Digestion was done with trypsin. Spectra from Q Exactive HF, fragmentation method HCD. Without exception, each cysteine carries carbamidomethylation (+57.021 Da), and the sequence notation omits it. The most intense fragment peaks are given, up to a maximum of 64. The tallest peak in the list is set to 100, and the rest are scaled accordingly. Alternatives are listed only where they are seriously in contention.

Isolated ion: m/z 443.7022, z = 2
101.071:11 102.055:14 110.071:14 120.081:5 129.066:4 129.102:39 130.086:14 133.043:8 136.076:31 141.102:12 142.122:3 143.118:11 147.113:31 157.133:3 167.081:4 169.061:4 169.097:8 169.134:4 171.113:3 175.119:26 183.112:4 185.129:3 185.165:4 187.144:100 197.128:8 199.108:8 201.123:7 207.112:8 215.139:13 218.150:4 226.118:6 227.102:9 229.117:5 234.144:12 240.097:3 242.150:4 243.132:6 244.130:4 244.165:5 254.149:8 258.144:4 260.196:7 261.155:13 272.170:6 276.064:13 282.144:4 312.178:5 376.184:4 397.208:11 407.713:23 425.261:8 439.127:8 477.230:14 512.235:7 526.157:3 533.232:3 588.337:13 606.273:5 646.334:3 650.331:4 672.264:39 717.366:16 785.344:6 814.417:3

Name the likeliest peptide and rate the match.
TLCDYSK (confidence 0.99)

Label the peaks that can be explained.
187.144 a2, 672.264 y5, 129.102 y1-H2O, 147.113 y1, 136.076 Imm-Y, 130.086 y1-NH3, 215.139 b2, 234.144 y2, 397.208 y3, 439.127 int(CDY), 197.128 b2-H2O, 133.043 Imm-C(cam), 512.235 y4, 785.344 y6, 526.157 int(CDYS)

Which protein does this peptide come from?
Protein arginine N-methyltransferase 5 (PRMT5, O14744), residues 194 to 200.

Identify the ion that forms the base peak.
The m/z 187.144 peak is a2, meaning the first 2 residues (TL), charge 1+, minus CO.

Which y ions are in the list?
y1, y2, y3, y4, y5 and y6.